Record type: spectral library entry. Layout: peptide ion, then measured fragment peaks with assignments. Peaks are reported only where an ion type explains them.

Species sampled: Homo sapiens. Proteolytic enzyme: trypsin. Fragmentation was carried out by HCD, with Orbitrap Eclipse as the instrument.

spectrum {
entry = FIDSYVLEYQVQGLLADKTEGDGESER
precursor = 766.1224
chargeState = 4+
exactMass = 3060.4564
Mass  I(rel)  assignment
120.080  24  imm F
136.075  61  imm Y
175.119  18  y1+
228.135  16  int(QV)
233.165  38  a2+
261.160  16  b2+
292.130  23  int(YQ)
391.196  15  y3+
577.261  37  y5+
611.762  16  y11++
626.287  13  b5+
647.283  31  y12++
703.827  36  y13++
707.339  12  b6-H2O+
725.356  22  b6+
749.317  32  y7+
760.369  13  y14++
788.880  100  y15++
838.435  13  b7+
843.892  23  y16-H2O++
844.398  77  y16-NH3++
852.908  64  y16++
878.356  20  y8+
902.440  61  y17++
966.468  30  y18++
967.479  41  b8+
979.401  31  y9+
1048.009  24  y19++
1107.500  17  y10+
1112.538  19  y20++
1222.527  25  y11+
1293.561  26  y12+
}
Match confidence: very high

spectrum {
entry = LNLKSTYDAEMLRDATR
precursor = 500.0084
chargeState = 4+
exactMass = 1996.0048
Mass  I(rel)  assignment
136.076  32  imm Y
175.119  10  y1+
200.138  14  a2+
228.135  17  b2+
309.668  10  y5++
431.730  15  y7++
496.254  32  y8++
531.772  56  y9++
552.936  11  y14+++
553.274  15  y14+++ isotope
589.288  100  y10++
670.821  21  y11++
721.342  31  y12++
764.860  94  y13++
828.912  34  y14++
}
Match confidence: very high